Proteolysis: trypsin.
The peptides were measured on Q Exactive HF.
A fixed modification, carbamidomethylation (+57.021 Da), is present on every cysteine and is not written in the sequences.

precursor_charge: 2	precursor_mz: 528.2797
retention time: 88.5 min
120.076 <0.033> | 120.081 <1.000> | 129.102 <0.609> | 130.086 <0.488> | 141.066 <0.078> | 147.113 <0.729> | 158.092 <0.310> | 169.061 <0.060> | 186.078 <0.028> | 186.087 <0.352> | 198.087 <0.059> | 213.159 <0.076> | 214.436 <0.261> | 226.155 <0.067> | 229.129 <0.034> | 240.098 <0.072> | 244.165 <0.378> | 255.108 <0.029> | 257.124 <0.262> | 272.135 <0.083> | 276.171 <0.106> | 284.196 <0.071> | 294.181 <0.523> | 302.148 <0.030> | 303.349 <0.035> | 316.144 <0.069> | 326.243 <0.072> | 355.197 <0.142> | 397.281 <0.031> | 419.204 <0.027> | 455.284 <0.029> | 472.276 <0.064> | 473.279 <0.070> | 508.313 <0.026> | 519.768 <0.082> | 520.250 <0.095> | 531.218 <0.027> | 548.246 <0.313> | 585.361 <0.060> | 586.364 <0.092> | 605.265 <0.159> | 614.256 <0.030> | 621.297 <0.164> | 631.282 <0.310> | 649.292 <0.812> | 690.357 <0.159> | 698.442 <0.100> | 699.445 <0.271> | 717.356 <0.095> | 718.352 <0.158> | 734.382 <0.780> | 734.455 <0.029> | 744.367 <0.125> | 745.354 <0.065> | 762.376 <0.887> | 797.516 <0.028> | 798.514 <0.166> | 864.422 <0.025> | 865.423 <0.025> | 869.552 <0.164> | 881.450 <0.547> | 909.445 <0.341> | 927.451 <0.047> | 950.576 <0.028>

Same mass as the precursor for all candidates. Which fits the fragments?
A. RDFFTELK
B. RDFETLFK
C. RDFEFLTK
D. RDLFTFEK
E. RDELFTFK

Pick B, RDFETLFK. Match counts for b and y ions: 4 for A, 9 for B, 6 for C, 3 for D and 5 for E.

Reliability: 99%
What each peak is:
mz,ion
120.08,immonium F
129.10,y1-H2O
130.09,y1-NH3
147.11,y1
255.11,b2-NH3
272.14,b2
276.17,y2-H2O
294.18,y2
316.14,b5-H2O++
419.20,b3
508.31,y4
519.77,precursor-NH3++
520.25,a4
531.22,b4-NH3
548.25,b4
621.30,a5
631.28,b5-H2O
649.29,b5
734.38,a6
744.37,b6-H2O
745.35,b6-NH3
762.38,b6
881.45,a7
909.45,b7
Likely interfering peptide: NAAVLLVEPK (2+, m/z 527.32): b2 186.09, y2 244.17, b3 257.12, y4 472.28, y5 585.36, y6 698.44, y7 797.52